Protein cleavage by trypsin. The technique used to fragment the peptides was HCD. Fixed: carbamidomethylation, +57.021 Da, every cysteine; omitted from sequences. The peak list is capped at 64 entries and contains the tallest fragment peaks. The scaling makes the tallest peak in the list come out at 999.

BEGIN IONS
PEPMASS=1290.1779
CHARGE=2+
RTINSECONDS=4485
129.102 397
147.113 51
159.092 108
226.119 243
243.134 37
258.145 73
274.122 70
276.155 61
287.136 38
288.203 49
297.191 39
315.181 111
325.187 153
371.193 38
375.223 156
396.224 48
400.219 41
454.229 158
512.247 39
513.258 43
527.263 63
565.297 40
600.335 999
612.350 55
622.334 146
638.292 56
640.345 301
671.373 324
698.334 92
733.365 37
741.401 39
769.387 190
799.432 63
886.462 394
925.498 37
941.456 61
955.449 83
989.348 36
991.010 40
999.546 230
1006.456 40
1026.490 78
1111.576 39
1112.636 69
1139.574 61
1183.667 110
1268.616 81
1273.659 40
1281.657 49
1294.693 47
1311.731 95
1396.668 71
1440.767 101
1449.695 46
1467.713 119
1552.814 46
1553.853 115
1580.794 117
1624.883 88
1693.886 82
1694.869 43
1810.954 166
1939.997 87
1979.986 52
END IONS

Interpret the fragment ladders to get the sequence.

With a charge of 2+, the precursor at m/z 1290.1779 amounts to 2578.341 Da as a neutral molecule.

y series, C-terminal residue first, counted from water plus a proton (19.018):
y1 147.113: +128.095 = K
y2 276.155: +129.042 = E
y3 375.223: +99.068 = V
y5 600.335: +225.112 = a gap that fits P + Q (order open)
y6 671.373: +71.038 = A
y7 799.432: +128.059 = Q
y8 886.462: +87.030 = S
y9 999.546: +113.084 = L/I
y10 1112.636: +113.090 = L/I
y11 1183.667: +71.031 = A
y12 1311.731: +128.064 = Q
y13 1440.767: +129.036 = E
y14 1553.853: +113.086 = L/I
y15 1624.883: +71.030 = A
y? 1810.954: +186.071 = a gap that fits W, or A + D, or E + G (order open)
y? 1939.997: +129.043 = E
Remainder from the last y ion to MH+: 639.35 = residues not identified by this step

From a start of one proton (1.007), the b ions read from the N-terminal end:
b? 527.263: +526.256 = residues not identified by this step
b? 640.345: +113.082 = L/I
b? 769.387: +129.042 = E
b? 955.449: +186.062 = a gap that fits W, or A + D, or E + G (order open)
b? 1026.490: +71.041 = A
b? 1139.574: +113.084 = L/I
b? 1268.616: +129.042 = E
b? 1396.668: +128.052 = Q
b? 1467.713: +71.045 = A
b? 1580.794: +113.081 = L/I
b? 1693.886: +113.092 = L/I

These singly charged ions give only part of the sequence: <gap 526.256>LE<gap 186.062>ALEQALLSQA<gap 225.112>VEK. Read L as L or I.

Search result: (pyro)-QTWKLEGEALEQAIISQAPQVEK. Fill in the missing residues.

(pyro)-QTWK accounts for the 526.256 gap (calc. 526.254).
GE accounts for the 186.062 gap (calc. 186.064).
PQ accounts for the 225.112 gap (calc. 225.111).
The whole peptide comes to 2578.328 Da, against 2578.341 measured.

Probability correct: 99%
Fragment annotation: y5 600.335 | y1-H2O 129.102 | y8 886.462 | y6 671.373 | b5 640.345 | int. PQ 226.119 | y9 999.546 | b6 769.387 | y17 1810.954 | int. PQVE 454.229 | y3 375.223 | int. PQV 325.187 | b5-H2O 622.334 | b13 1467.713 | b14 1580.794 | y14 1553.853 | int. WK 315.181 | y11 1183.667 | immonium W 159.092 | y13 1440.767 | y12 1311.731 | y15 1624.883 | y18 1939.997 | b8 955.449 | b15 1693.886 | b11 1268.616 | b9 1026.490 | y2-H2O 258.145 | b12 1396.668 | y10 1112.636 | y7 799.432 | b4 527.263 | y2 276.155 | b10 1139.574 | a5 612.350 | y1 147.113 | p-NH3^2 1281.657 | int. APQV 396.224 | y12-NH3 1294.693 | b13-H2O 1449.695 | int. ISQA 400.219 | a10 1111.576 | int. LEQ 371.193 | int. SQA 287.136 | int. LE 243.134